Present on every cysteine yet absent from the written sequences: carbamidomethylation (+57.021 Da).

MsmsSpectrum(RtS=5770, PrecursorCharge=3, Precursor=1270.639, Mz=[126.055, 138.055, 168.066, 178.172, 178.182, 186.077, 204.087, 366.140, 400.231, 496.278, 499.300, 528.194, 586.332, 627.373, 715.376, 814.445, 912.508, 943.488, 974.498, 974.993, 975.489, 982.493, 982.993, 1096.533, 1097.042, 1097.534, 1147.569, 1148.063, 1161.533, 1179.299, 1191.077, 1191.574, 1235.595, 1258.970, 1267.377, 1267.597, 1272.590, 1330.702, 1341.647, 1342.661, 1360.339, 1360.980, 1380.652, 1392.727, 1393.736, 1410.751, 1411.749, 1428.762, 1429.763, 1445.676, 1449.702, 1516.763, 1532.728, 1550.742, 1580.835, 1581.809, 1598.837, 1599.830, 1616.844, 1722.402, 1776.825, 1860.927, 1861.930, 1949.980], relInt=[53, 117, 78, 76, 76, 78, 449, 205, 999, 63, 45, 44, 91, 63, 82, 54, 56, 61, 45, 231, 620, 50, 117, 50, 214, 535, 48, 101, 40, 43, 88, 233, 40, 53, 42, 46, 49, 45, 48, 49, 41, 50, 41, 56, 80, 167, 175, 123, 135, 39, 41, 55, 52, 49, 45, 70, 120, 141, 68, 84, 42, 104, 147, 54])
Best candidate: EALSIIGDINTTTVSTPM[Oxidation]PPPVDDSWLQ[Deamidated]VQ[Deamidated]SVPAGR
Assignment confidence: highly likely, 90%
Also possible: none found
Mods: oxidation on M18, deamidation on Q28 and deamidation on Q30 | Formula: C166H265N41O59S | Theoretical neutral mass: 3808.8717 Da | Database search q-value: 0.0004 | Precursor neutral mass: 3808.895 Da
Annotated peaks:
400.231	y4
499.300	y5
586.332	y6
715.376	y7
814.445	y8
943.488	y9
1949.980	y18
975.489	y18(2+)
1097.534	y20(2+)
1148.063	y21(2+)
1191.574	y22(2+)
1449.702	y27(2+)
627.373	b6
912.508	b9
1428.762	b14
1616.844	b16
1860.927	b18
496.278	b5-H2O
1410.751	b14-H2O
1411.749	b14-NH3
1598.837	b16-H2O
1599.830	b16-NH3
1429.763	b14 M+1
1861.930	b18 M+1

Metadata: Conditions of this sample: organism: Mus musculus; material: brain; treatment: sialidase. Proteolytic enzyme: trypsin. These are HCD spectra acquired on Orbitrap Fusion Lumos.